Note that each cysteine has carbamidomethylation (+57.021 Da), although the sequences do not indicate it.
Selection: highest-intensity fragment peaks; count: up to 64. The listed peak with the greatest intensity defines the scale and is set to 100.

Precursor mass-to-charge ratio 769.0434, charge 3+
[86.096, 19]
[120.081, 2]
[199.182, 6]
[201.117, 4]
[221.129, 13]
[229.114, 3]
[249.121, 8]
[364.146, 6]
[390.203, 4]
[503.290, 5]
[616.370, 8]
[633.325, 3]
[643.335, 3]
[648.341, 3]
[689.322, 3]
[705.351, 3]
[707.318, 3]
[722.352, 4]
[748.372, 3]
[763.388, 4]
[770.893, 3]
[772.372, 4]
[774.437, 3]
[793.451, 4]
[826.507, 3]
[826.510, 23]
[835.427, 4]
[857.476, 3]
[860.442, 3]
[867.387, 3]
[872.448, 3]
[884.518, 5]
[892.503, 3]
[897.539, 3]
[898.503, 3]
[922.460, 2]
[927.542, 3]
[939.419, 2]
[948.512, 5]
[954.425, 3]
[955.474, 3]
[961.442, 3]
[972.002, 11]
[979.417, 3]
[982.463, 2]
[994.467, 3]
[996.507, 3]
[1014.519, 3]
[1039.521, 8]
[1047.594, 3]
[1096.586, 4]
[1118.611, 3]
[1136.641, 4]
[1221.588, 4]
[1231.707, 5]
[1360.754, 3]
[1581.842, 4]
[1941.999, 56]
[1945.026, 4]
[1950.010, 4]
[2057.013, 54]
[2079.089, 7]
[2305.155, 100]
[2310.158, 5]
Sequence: TFDPTYGYELAVIIQDGM[Oxidation]KK
Confidence: 0.90
Competing matches: none close
Chemical formula: C105H161N23O33S; Precursor mass error: -11.4 ppm; Bond coverage: 10 of 19
Explained peaks: 86.10 (immonium L/I) | 120.08 (immonium F) | 221.13 (a2) | 249.12 (b2) | 364.15 (b3) | 707.32 (b6-H2O) | 722.35 (y6) | 763.39 (p-NH3^3) | 835.43 (y7) | 872.45 (y15^2) | 884.52 (y8-CH4SO) | 948.51 (y8) | 1047.59 (y9) | 1118.61 (y10) | 1231.71 (y11) | 1360.75 (y12) | 1942.00 (y17) | 2057.01 (y18)

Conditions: The sample derives from Pseudomonas fluorescens. Pseudomonas fluorescens isolates from an apple packhouse that inhibit Listeria on solid media were profiled by whole-cell lysate proteomics to compare secretion system proteins, especially the type VI secretion system, among strains. Four strains were analysed. Experimental condition: material: cells; medium: BHI broth; time: 24 h growth; extract: whole-cell lysate, tryptic digest. Digestion protease: trypsin. Instrument | TripleTOF 6600.